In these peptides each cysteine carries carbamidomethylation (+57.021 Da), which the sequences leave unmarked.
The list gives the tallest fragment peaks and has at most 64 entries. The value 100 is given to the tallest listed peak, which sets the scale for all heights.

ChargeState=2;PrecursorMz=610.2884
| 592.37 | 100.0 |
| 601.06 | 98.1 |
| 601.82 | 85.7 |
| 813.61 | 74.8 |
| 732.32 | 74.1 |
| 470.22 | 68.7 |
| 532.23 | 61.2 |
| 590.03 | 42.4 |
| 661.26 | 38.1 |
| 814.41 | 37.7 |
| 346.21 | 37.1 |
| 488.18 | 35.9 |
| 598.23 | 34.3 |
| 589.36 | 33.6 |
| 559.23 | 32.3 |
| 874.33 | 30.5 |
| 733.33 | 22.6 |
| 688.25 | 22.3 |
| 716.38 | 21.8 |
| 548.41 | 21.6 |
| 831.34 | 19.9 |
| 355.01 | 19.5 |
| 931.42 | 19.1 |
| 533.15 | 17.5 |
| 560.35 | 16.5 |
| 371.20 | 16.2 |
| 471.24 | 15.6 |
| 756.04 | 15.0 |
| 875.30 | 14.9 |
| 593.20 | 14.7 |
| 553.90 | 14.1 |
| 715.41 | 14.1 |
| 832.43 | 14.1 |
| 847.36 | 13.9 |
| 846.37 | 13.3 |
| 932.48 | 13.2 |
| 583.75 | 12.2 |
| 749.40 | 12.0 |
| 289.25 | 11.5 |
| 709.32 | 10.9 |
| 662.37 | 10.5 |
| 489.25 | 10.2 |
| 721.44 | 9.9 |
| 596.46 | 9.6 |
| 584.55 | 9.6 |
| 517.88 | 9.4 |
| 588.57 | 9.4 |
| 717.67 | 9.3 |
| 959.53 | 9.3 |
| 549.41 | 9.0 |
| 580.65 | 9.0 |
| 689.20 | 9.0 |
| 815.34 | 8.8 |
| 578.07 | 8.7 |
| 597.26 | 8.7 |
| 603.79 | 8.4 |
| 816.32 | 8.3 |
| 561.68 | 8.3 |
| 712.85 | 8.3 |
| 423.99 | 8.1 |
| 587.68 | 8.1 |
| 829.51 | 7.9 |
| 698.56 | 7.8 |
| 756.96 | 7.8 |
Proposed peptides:
* [Acetyl]-ASSTVAEWGNR - 99%
PTMs: acetylation on the N-terminus
Monoisotopic mass: 1218.5629 Da
Precursor error: -0.5 ppm
Bonds covered: 7 of 10
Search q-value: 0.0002
Protein: Serine hydroxymethyltransferase (KP509_16G071800, A0A8T2T1R5)
Residues: 2-12
Observed mass: 1218.562 Da
Ion assignments: 289.25 y2 | 346.21 y3 | 371.20 b4-H2O | 470.22 b5-H2O | 471.24 b5-H2O 13C | 488.18 b5 | 489.25 b5 13C | 532.23 y4 | 533.15 y4 13C | 553.90 y10++ | 559.23 b6 | 601.06 parent-H2O++ | 661.26 y5 | 662.37 y5 13C | 688.25 b7 | 689.20 b7 13C | 732.32 y6 | 733.33 y6 13C | 831.34 y7 | 874.33 b8 | 875.30 b8 13C | 931.42 b9

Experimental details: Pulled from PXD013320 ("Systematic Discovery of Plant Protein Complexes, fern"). The sample is from Ceratopteris richardii. Sample details: run type: fraction series; material: frond extract; extract: native extract, size exclusion chromatography. Digestion was done with trypsin. Run on Orbitrap Fusion. Fragment masses are of low resolution, good to about 0.5 m/z.